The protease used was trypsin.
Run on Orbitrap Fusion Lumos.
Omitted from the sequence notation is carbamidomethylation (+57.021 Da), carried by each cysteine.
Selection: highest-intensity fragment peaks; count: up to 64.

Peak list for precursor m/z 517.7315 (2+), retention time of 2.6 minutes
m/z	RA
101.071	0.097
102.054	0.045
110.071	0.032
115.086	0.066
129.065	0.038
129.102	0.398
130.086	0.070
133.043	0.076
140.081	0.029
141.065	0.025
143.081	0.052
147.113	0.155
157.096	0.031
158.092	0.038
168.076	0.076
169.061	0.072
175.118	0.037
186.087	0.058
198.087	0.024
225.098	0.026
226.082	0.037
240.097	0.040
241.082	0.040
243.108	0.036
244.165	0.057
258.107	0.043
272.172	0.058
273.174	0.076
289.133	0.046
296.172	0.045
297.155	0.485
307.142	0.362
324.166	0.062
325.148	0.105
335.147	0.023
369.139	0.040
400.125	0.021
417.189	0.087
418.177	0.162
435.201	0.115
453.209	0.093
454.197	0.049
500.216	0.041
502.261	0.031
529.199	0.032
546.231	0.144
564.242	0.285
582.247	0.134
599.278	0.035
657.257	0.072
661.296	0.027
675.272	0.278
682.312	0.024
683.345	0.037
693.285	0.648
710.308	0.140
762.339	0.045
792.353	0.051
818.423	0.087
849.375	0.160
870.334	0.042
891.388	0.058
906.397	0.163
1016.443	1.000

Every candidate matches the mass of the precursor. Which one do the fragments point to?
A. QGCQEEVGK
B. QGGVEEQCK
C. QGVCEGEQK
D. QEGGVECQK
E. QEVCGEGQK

B, which is QGGVEEQCK. The number of matched b and y ions is 4 for A, 10 for B, 4 for C, 5 for D and 3 for E.

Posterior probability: 0.99
Peak identities:
a1 101.071
imm. E 102.054
y1-H2O 129.102
y1-NH3 130.086
imm. C(cam) 133.043
y1 147.113
GV internal 157.096
a2 158.092
b2-H2O 168.076
b2-NH3 169.061
b2 186.087
b3-H2O 225.098
b3-NH3 226.082
EQ-H2O internal 240.097
b3 243.108
EQ internal 258.107
y2-H2O 289.133
y2 307.142
b4-H2O 324.166
b4-NH3 325.148
y3-H2O 417.189
y3-NH3 418.177
y3 435.201
b5-H2O 453.209
y4-H2O 546.231
y4 564.242
b6-H2O 582.247
y5-H2O 675.272
y5 693.285
b7-H2O 710.308
y6 792.353
y7 849.375
b8-H2O 870.334
y8 906.397